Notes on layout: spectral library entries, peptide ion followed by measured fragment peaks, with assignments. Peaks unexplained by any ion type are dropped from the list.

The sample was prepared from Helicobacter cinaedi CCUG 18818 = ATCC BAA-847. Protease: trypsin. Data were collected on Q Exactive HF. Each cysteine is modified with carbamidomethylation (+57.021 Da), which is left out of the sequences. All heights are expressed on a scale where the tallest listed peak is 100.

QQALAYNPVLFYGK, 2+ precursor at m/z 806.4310
101.071 7 a1
120.081 7 F immonium
129.102 11 y1-H2O
130.086 5 y1-NH3
136.076 12 Y immonium
147.113 10 y1
169.134 7 int PV-CO
186.124 8 y2-H2O
197.129 10 int PV
204.134 28 y2
212.102 8 int NP
239.114 24 b2-H2O
240.097 52 b2-NH3
257.124 20 b2
278.115 8 int YN
310.151 21 b3-H2O
310.211 11 int PVL
311.135 100 b3-NH3
328.162 18 b3
349.150 5 int AYN
367.197 38 y3
423.233 17 b4-H2O
424.215 38 b4-NH3
457.280 10 int PVLF
474.236 4 int YNPV
494.273 12 b5-H2O
495.255 20 b5-NH3
514.266 43 y4
620.343 5 int PVLFY
627.350 28 y5
657.332 6 b6-H2O
771.374 22 b7-H2O
789.396 6 b7
797.425 18 parent-H2O^2
823.471 55 y7
937.516 22 y8
967.501 12 b9-H2O
968.489 7 b9-NH3
1080.582 11 b10-H2O
1100.581 34 y9
1171.617 32 y10
1227.638 6 b11-H2O
1284.703 13 y11
1355.727 15 y12
Confidence in the match: 0.99

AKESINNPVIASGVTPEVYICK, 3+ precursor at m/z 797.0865
129.102 55 y1-H2O
130.086 12 y1-NH3
136.076 18 Y immonium
147.113 19 y1
159.077 10 int AS
169.133 22 int PV-CO
197.129 13 int PV
199.108 12 int TP
200.139 9 b2
201.123 16 int SI
227.103 25 int PE
244.130 10 int SGV
258.144 13 int KE
307.143 47 y2
326.172 34 int PEV
345.176 8 int KES
379.195 11 b7^2
420.228 26 y3
427.221 9 int VTPE
427.725 9 b8^2
454.733 38 y7^2
477.256 11 b9^2
489.233 24 int PEVY
505.255 8 y8^2
529.298 9 b5
583.291 38 y4
602.318 13 int PEVYI
643.338 9 b6
682.360 25 y5
740.358 18 b7-NH3
757.384 58 b7
811.405 17 y6
908.455 100 y7
936.478 10 b9-NH3
953.505 42 b9
1009.503 49 y8
1108.566 10 y9
1148.559 13 y10-NH3
1165.591 18 y10
1252.627 17 y11
1281.682 11 b13
1323.665 15 y12
Confidence in the match: 0.99

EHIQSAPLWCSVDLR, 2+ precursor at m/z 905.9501
110.072 9 H immonium
175.119 17 y1
223.156 4 int HI-CO
239.113 3 a2
242.151 5 int IQ
249.098 75 b2-H2O
251.150 4 int HI
267.109 100 b2
288.203 78 y2
329.182 5 int IQS
362.182 22 b3-H2O
379.209 10 int HIQ
380.192 67 b3
397.222 6 int PLW
403.232 3 y3
490.242 15 b4-H2O
508.253 6 b4
577.274 9 b5-H2O
589.327 5 y5
595.277 7 b5
603.269 3 b10-NH3^2
648.311 16 b6-H2O
666.322 11 b6
749.364 10 y6
841.422 3 y14^2
896.954 4 parent-H2O^2
935.436 16 y7
1048.514 4 y8
1145.579 96 y9
1216.612 26 y10
1303.645 47 y11
1414.679 13 y12-NH3
1431.706 48 y12
1544.785 31 y13
Confidence in the match: 0.99

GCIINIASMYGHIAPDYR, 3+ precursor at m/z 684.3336
110.072 5 H immonium
136.076 8 Y immonium
175.119 7 y1
190.064 11 a2
200.140 16 int IN-CO
218.059 74 b2
228.134 29 int IN
299.171 6 int NIA
331.144 19 b3
338.182 100 y2
341.219 11 int IIN
386.204 5 int NIAS
550.264 17 y4
621.300 30 y5
655.301 5 y11^2
690.821 7 y12^2
734.386 17 y6
747.362 4 y13^2
804.377 4 y14^2
871.440 10 y7
928.464 25 y8
1091.531 16 y9
1222.563 10 y10
1309.597 20 y11
1380.643 14 y12
Confidence in the match: 0.99